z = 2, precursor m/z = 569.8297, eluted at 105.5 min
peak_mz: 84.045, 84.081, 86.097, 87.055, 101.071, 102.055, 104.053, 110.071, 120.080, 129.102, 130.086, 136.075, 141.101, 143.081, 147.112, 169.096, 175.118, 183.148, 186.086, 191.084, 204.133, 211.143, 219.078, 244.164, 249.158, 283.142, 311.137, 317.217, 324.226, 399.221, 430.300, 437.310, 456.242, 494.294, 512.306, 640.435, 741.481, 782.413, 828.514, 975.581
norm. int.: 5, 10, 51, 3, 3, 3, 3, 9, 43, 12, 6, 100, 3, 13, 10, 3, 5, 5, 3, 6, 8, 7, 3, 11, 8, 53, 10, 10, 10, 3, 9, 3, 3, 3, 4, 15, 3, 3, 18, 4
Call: APAHLFEIIK (toss-up) / TPRTPRTPGR (long shot)
The evidence is split between these peptides.
Fragment matches for the leading candidate: y1 +K at 147.112; b2 +AP at 169.096; y1-H2O at 129.102; y1-NH3 at 130.086; a2 at 141.101; imm E-H2O at 84.045; imm K-NH3 at 84.081; imm L/I at 86.097; imm E at 102.055; imm H at 110.071; imm F at 120.080

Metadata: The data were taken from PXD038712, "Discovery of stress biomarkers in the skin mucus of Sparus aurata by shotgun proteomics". The sample material stems from Sparus aurata. The protease used was trypsin. Note that the instrument was Q Exactive.